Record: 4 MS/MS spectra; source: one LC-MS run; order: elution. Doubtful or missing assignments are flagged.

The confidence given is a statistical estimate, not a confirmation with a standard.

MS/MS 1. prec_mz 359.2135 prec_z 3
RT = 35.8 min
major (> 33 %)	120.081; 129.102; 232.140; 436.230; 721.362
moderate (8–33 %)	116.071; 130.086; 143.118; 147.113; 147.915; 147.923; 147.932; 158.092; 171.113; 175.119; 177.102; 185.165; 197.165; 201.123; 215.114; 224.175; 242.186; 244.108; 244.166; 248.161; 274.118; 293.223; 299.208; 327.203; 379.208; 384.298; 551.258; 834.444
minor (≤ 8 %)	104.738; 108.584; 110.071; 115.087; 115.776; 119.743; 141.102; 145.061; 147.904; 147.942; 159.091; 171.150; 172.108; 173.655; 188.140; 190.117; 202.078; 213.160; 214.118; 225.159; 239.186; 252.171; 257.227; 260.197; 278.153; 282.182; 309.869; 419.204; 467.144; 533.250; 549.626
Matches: {"IKIGIN[Deamidated]GFGR": "firm"}
Monoisotopic mass: 1074.6186 Da
Backbone bonds with an ion: 7 of 9
Peak annotations: 436.230 (y4), 120.081 (Imm-F), 232.140 (y2), 721.362 (y7), 175.119 (y1), 551.258 (y5), 215.114 (y2-NH3), 158.092 (y1-NH3), 143.118 (internal-IG-CO), 379.208 (y3), 834.444 (y8), 224.175 (b2-H2O), 171.113 (internal-IG), 242.186 (b2), 299.208 (internal-KIG), 419.204 (y4-NH3), 225.159 (b2-NH3)

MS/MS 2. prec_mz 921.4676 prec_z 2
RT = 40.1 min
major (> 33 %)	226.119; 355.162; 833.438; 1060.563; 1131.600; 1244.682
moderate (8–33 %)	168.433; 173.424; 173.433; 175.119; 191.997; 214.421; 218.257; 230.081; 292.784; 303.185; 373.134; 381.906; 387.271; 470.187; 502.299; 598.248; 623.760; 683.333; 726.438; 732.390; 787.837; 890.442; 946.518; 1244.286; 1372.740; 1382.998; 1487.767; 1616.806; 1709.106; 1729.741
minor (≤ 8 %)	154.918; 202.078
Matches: {"PQEDQLANLTTEDIVR": "firm"}
Monoisotopic mass: 1840.9167 Da
Backbone bonds with an ion: 12 of 15
Peak annotations: 1131.600 (y10), 1060.563 (y9), 1244.682 (y11), 833.438 (y7), 226.119 (b2), 355.162 (b3), 1487.767 (y13), 1616.806 (y14), 387.271 (y3), 1372.740 (y12), 946.518 (y8), 598.248 (b5), 175.119 (y1), 732.390 (y6), 470.187 (b4), 373.134 (internal-QED), 502.299 (y4)

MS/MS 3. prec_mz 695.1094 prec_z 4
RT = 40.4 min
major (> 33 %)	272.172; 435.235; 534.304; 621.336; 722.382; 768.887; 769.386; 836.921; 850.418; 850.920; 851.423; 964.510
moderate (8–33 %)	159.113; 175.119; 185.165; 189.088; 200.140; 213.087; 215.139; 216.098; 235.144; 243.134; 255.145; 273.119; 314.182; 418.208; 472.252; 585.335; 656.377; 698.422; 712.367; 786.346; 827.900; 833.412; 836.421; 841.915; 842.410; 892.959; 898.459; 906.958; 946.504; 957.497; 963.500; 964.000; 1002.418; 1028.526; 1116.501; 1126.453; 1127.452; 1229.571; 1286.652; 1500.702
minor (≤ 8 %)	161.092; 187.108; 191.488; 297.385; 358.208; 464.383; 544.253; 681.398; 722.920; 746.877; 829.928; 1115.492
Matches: {"AKNTGLLESEELHNYILETSVYPR isolated at M+1": "firm"}
Monoisotopic mass: 2775.4079 Da
Backbone bonds with an ion: 15 of 23
Peak annotations: 851.423 (y7), 722.382 (y6), 850.920 (b15++ isotope), 621.336 (y5), 435.235 (y3), 769.386 (b14++ isotope), 768.887 (b14++), 534.304 (y4), 850.418 (b15++), 272.172 (y2), 964.510 (y8), 906.958 (b16++), 585.335 (b6), 833.412 (y7-H2O), 255.145 (y2-NH3), 243.134 (internal-LE), 175.119 (y1), 946.504 (y8-H2O), 200.140 (b2), 964.000 (b17++ isotope), 159.113 (internal-SV-CO), 216.098 (internal-NT), 215.139 (internal-LE-CO), 963.500 (b17++), 698.422 (b7), 189.088 (internal-TS), 418.208 (y3-NH3), 273.119 (internal-NTG), 314.182 (b3), 472.252 (b5), 187.108 (internal-SV), 161.092 (internal-TS-CO), 681.398 (b7-NH3)

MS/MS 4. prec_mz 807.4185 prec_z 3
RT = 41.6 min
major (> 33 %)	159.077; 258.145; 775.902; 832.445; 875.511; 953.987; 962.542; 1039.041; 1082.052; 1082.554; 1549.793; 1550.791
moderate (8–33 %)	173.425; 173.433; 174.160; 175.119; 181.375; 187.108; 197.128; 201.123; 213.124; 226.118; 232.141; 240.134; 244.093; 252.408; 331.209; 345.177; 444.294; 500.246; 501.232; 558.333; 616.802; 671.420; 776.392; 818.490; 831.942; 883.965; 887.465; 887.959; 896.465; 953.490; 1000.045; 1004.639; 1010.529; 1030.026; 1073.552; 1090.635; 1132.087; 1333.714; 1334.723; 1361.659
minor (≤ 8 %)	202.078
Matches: {"SAVSGLNQISEN[Deamidated]EKSGFINLVGR": "fair", "SAVSGLNQ[Deamidated]ISENEKSGFINLVGR": "speculative"}
The site of the modification is ambiguous.
Peak annotations (best match): 962.542 (y9), 1550.791 (y14), 159.077 (b2), 875.511 (y8), 775.902 (y14++), 832.445 (y15++), 1082.052 (y20++), 258.145 (b3), 887.959 (y16-NH3++), 558.333 (y5), 175.119 (y1), 896.465 (y16++), 1090.635 (y10), 1073.552 (y20-NH3++), 671.420 (y6), 232.141 (y2), 444.294 (y4), 240.134 (b3-H2O), 818.490 (y7), 187.108 (internal-VS), 331.209 (y3), 953.490 (y17++), 887.465 (y16-H2O++), 345.177 (b4), 1030.026 (y19-NH3++), 201.123 (internal-IS)

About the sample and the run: Protein cleavage by trypsin. Measured on Orbitrap Fusion (HCD).